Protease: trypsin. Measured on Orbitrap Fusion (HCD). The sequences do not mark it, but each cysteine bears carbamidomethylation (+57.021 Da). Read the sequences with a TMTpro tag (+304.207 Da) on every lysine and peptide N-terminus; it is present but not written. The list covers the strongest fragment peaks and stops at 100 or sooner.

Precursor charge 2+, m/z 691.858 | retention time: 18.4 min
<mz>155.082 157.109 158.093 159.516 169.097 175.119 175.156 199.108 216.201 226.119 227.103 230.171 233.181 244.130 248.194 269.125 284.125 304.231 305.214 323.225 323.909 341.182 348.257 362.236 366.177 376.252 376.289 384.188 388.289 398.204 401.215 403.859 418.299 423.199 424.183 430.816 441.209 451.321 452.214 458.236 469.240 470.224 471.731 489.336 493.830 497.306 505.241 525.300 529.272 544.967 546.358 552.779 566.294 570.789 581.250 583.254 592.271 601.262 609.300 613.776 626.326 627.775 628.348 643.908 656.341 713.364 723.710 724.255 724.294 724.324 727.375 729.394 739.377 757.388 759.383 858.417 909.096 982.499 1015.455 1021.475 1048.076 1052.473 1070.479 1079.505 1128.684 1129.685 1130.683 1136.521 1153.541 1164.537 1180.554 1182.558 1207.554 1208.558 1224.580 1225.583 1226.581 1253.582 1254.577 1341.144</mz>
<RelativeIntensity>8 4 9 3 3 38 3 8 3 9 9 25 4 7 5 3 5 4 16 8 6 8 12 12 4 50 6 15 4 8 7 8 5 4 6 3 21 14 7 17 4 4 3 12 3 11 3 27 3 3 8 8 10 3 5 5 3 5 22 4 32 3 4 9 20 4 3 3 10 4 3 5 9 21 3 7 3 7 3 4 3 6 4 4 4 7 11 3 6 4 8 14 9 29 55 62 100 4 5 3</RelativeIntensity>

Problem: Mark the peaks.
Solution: y1 at 175.119, y3 at 401.215, y4 at 458.236, y5 at 529.272, y6 at 626.326, y7 at 727.375, y8 at 858.417, y9 at 1021.475, b1 at 362.236, b2 at 525.300, b3 at 656.341, b4 at 757.388, b7 at 982.499, y1-H2O at 157.109, y1-NH3 at 158.093, y3-NH3 at 384.188, y4-NH3 at 441.209, y6-NH3 at 609.300, b4-H2O at 739.377, a2 at 497.306, a3 at 628.348, a4 at 729.394, int(PAG) at 226.119, int(GPE) at 284.125, int(PAGPE) at 452.214, whole tag at 305.214

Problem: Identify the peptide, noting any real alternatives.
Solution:
1. GYMTPAGPER	almost certain

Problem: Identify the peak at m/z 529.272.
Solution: The ion y5 gives the peak at m/z 529.272; it corresponds to the last 5 residues (AGPER), charge 1+.

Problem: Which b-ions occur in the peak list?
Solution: b1, b2, b3, b4 and b7.